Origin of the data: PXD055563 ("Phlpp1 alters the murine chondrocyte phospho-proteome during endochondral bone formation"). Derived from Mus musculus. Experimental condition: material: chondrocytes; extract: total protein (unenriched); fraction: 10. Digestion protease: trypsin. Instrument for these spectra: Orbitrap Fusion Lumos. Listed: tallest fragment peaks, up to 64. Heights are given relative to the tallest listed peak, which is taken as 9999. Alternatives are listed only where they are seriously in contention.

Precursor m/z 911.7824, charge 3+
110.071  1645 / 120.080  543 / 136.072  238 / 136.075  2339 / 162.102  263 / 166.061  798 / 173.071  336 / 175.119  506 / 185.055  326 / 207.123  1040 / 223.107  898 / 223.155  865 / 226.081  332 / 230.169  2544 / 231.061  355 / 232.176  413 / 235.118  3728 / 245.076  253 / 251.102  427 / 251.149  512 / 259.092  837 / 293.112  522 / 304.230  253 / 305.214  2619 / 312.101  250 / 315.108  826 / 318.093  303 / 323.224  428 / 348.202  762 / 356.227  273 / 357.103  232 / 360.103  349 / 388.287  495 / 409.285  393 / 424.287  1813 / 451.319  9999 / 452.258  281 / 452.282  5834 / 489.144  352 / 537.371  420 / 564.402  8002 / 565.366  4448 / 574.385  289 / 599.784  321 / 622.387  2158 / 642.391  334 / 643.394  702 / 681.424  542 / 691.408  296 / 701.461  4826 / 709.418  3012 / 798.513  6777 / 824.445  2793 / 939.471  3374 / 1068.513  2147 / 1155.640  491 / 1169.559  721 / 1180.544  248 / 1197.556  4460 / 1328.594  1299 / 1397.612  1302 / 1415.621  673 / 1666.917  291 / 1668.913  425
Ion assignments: {"451.319": "y_1", "564.402": "y_2", "701.461": "y_3", "798.513": "y_4", "1155.640": "y_7", "452.282": "b_1", "565.366": "b_2", "622.387": "b_3", "709.418": "b_4", "824.445": "b_5", "939.471": "b_6", "1068.513": "b_7", "1197.556": "b_8", "1328.594": "b_9", "1415.621": "b_10", "691.408": "b_4-H2O", "1397.612": "b_10-H2O", "424.287": "a_1", "537.371": "a_2", "681.424": "a_4", "1169.559": "a_8", "207.123": "internal PH-CO", "223.107": "internal SY-CO", "223.155": "internal HI-CO", "231.061": "internal N[Deamidated]D", "235.118": "internal PH", "245.076": "internal DE", "251.102": "internal SY", "251.149": "internal HI", "259.092": "internal EE", "293.112": "internal YE", "318.093": "internal SN[Deamidated]D", "348.202": "internal PHI", "360.103": "internal N[Deamidated]DE", "489.144": "internal N[Deamidated]DEE", "110.071": "imm H", "120.080": "imm F", "136.075": "imm Y", "305.214": "tag ion"}
Candidate: [TMTpro]-FLGSN[Deamidated]DEEMSYENNPHIK[TMTpro] (0.99)
PTMs: a TMTpro tag on the N-terminus, deamidation on N5 and a TMTpro tag on K18; Calculated mass: 2732.3249 Da; Mass error: +0.2 ppm; Matched intensity: 88%; Bonds covered: 15 of 17; From protein: Collagen alpha-1(XI) chain (Col11a1, Q61245); Position in protein: 1732-1749; Neutral mass: 2732.325 Da; Order not shown by the fragments: E12-N14